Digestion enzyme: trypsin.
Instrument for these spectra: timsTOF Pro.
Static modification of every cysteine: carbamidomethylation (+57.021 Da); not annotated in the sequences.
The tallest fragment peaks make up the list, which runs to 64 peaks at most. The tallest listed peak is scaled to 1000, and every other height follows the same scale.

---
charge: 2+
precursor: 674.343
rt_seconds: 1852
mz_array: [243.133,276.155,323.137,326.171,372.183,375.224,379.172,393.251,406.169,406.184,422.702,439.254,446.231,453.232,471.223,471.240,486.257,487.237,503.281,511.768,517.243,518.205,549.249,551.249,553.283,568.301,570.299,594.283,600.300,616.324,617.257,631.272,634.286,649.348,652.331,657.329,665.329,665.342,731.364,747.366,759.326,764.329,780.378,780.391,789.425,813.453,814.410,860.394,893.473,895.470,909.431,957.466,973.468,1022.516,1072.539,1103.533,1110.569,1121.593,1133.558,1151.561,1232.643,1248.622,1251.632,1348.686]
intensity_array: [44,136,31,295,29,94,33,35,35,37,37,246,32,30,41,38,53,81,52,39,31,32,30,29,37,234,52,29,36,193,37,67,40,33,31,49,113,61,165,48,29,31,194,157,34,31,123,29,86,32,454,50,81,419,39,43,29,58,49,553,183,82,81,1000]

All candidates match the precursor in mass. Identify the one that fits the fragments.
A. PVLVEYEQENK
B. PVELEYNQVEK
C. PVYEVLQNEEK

Pick B, PVELEYNQVEK. Matching the b and y ions to the spectrum gives 1 for A, 14 for B and 3 for C.

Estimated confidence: 0.99
Matched peaks: y2 +EK (276.155) | y3 +V (375.224) | y4 +Q (503.281) | y6 +YN (780.391) | y7 +E (909.431) | y8 +L (1022.516) | y8^2+ (511.768) | y9 +E (1151.561) | b3 +PVE (326.171) | b4 +L (439.254) | b5 +E (568.301) | b6 +Y (731.364) | b8 +NQ (973.468) | b9 +V (1072.539) | y4-NH3 (486.257) | y5-NH3 (600.300) | y9-H2O (1133.558) | p-H2O^2+ (665.342) | EL internal (243.133) | NQVE internal (471.223)